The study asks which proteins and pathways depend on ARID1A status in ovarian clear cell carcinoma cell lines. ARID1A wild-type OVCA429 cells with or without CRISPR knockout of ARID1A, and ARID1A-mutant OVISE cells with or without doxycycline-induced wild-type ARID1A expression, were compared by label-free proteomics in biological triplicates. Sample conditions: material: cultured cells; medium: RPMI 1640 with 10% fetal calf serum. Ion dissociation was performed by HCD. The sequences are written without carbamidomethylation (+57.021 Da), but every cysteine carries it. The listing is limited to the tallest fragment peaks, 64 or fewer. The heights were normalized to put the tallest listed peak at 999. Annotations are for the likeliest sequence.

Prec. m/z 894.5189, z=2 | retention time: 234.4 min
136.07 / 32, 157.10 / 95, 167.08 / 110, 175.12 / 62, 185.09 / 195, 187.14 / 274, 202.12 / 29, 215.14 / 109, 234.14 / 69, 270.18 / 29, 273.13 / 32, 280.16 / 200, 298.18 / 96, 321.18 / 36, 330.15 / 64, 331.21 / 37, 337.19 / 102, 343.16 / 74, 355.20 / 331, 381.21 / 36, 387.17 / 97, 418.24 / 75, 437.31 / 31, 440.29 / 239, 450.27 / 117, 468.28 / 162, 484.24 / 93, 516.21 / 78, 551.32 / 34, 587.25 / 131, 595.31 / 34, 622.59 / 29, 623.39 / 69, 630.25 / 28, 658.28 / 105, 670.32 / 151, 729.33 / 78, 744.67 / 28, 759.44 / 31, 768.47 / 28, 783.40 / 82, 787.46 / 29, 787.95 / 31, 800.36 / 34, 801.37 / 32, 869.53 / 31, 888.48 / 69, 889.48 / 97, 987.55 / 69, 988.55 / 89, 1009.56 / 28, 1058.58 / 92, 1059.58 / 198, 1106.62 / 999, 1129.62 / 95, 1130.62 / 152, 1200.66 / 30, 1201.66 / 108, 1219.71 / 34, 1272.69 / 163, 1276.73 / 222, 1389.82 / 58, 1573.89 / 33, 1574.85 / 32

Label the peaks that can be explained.
- 234.14: y2 +SK
- 321.18: y3 +S
- 484.24: y4 +Y
- 670.32: y5 +W
- 783.40: y6 +L
- 1009.56: y8 +LL
- 1106.62: y9 +P
- 1219.71: y10 +I
- 1276.73: y11 +G
- 1389.82: y12 +I
- 1573.89: y14 +PS
- 787.46: y14^2
- 215.14: b2 +TL
- 381.21: b4-H2O
- 551.32: b6-H2O
- 187.14: a2
- 280.16: internal LPS-H2O
- 298.18: internal LPS
- 355.20: internal PSIG
- 437.31: internal IPLL
- 468.28: internal PSIGI
- 623.39: internal PLLLW
- 136.07: imm. Y

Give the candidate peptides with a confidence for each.
TLPSIGIPLLLWYSSK [0.99]

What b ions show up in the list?
b2.